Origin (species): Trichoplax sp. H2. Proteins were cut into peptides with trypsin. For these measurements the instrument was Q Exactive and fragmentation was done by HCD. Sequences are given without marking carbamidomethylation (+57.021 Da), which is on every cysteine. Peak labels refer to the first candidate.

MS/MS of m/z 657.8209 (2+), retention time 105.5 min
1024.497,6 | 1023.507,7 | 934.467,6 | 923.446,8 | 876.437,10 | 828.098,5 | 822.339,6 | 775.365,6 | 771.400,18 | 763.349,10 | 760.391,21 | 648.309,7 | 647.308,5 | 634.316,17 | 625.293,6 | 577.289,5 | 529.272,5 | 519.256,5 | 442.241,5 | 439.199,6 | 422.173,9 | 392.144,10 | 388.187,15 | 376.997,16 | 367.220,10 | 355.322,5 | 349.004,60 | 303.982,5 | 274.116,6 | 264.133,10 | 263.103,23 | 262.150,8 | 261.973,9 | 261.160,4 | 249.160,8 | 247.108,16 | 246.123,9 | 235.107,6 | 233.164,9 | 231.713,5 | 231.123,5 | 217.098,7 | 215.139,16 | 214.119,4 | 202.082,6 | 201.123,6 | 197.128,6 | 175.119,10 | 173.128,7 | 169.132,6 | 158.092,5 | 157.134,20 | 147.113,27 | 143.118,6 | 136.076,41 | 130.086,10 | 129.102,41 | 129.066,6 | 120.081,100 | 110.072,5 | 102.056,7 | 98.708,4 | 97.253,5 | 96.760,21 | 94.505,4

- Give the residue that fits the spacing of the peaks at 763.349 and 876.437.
  With a residue mass of 113.084, leucine or isoleucine (L/I) matches the gap of 113.088.

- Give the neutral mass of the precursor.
  M = (m/z − 1.00728) × 2 = 1313.627 Da.

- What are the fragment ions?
  102.06: immonium E; 120.08: immonium F; 129.10: y1-H2O; 130.09: y1-NH3; 136.08: immonium Y; 147.11: y1; 264.13: a2; 274.12: b2-H2O; 422.17: b3-NH3; 439.20: b3; 577.29: y6; 634.32: y7; 763.35: y8; 876.44: y9; 1023.51: y10

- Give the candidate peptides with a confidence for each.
  #1 QYFLEGSNGATK [0.99]